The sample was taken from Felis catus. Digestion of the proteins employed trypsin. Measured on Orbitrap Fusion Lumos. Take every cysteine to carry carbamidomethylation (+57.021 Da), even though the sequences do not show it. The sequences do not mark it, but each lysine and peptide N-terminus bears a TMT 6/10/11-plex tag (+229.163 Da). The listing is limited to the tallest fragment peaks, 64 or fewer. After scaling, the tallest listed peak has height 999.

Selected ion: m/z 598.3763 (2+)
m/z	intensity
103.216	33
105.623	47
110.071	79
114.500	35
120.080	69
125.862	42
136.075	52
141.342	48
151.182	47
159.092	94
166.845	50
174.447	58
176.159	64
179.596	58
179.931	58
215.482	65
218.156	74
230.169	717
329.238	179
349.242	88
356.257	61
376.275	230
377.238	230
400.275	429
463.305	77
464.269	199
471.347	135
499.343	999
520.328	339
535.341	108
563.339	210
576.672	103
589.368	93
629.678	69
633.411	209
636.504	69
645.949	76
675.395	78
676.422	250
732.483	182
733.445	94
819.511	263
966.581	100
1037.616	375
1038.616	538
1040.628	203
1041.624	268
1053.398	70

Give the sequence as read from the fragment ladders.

The precursor ion (m/z 598.3763, charge 2+) has a neutral mass of 1194.738 Da.

y ions read from the C-terminal end; the starting point is water plus a proton (19.018):
y1 376.275: +357.257 = K(+229.16)
y2 463.305: +87.030 = S
y3 520.328: +57.023 = G
y4 633.411: +113.083 = L/I
y5 732.483: +99.072 = V
y6 819.511: +87.028 = S
What remains between the final y ion and the whole peptide (MH+)? 376.23 = F with the terminal +229.16

b series, reading in from the N-terminus, initial value a proton (1.007):
b1 377.238: +376.231 = F with the terminal +229.16
b2 464.269: +87.031 = S
b3 563.339: +99.070 = V
b4 676.422: +113.083 = L/I
b5 733.445: +57.023 = G
How far from the last b ion to MH+ minus water? 444.29 = maybe K(+229.16) + S; order not shown

The match is FSVLGSK (calculated mass 1194.738 Da). The mass differences alone cannot distinguish L from I.

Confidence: 99%
Interpreted peaks:
ion	m/z
immonium F	120.080
intact tag	230.169
a1	349.242
y1	376.275
b1	377.238
y2	463.305
b2	464.269
y3	520.328
a3	535.341
b3	563.339
p-H2O^2	589.368
y4	633.411
b4	676.422
y5	732.483
b5	733.445
y6	819.511